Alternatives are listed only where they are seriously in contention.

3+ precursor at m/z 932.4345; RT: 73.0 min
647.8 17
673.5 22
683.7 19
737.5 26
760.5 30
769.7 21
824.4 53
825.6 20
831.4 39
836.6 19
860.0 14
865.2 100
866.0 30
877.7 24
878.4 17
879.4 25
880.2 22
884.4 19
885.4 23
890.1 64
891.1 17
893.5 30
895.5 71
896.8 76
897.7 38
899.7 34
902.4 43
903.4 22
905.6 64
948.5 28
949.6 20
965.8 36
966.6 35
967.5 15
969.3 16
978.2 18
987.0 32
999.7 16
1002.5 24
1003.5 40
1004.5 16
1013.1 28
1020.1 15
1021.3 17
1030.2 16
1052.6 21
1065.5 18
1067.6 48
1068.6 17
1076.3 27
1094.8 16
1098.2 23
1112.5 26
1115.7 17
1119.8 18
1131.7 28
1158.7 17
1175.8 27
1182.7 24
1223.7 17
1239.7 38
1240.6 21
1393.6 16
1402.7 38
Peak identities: 737.5 y7 | 824.4 y8 | 831.4 b23³⁺ | 865.2 b15²⁺ or b24³⁺ | 895.5 y9 | 948.5 b8 | 949.6 b8 13C | 987.0 b18²⁺ | 1002.5 y19²⁺ | 1030.2 b19²⁺ | 1067.6 y11 | 1068.6 y11 13C | 1076.3 y20²⁺ | 1115.7 b21²⁺ | 1119.8 y21²⁺ | 1182.7 y12 | 1223.7 b10 | 1239.7 y13 | 1240.6 y13 13C | 1402.7 y14
Assignment: (ac)-SGLEESFRKFAVYGDTAASGNNM(ox)TGK (prob. 98%)
Modified residues: acetylation on the N-terminus and oxidation on M23; Formula: C119H183N33O43S; Theoretical neutral mass: 2794.2868 Da; Error: -1.8 ppm; Taxon: Gallus gallus; Measured neutral mass: 2794.282 Da

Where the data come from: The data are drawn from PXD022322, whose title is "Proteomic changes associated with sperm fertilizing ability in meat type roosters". Sample organism: Gallus gallus. Conditions of this sample: material: spermatozoa. The proteins had been digested by trypsin. MS used: LTQ Orbitrap Velos. Low-resolution MS/MS; allow 0.5 m/z on fragment masses.